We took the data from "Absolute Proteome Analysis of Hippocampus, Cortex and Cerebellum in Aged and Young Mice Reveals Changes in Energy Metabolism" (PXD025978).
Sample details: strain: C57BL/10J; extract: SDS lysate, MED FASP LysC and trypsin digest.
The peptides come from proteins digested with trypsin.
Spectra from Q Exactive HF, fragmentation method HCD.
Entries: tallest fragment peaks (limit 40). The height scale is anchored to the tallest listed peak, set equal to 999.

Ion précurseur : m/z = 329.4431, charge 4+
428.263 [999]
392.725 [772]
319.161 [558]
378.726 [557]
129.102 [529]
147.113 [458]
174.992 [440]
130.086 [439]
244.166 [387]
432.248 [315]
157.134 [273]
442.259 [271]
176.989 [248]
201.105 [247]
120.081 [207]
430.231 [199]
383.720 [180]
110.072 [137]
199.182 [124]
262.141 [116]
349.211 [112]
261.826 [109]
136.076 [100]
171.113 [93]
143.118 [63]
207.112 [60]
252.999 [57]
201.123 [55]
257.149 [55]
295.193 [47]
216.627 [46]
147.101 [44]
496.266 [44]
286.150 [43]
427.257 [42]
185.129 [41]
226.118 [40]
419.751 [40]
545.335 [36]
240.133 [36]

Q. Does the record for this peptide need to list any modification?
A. No, nothing to report.

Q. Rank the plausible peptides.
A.
  RAERIASVLGDK, probability 0.99

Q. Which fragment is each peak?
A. 147.113 [y1+ +K] | 262.141 [y2+ +D] | 319.161 [y3+ +G] | 432.248 [y4+ +L] | 216.627 [y4++] | 257.149 [b4++] | 349.211 [b6++ +IA] | 392.725 [b7++ +S] | 442.259 [b8++ +V] | 129.102 [y1-H2O+] | 130.086 [y1-NH3+] | 496.266 [b4-NH3+] | 383.720 [b7-H2O++] | 428.263 [internal-RIAS]

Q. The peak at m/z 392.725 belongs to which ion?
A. The peak at m/z 392.725 belongs to b7++, i.e. the first 7 residues (RAERIAS), charge 2+.

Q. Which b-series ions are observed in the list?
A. b4, b6, b7 and b8.

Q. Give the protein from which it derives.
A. Disco-interacting protein 2 homolog B (Dip2b, Q3UH60), residues 1027 to 1038.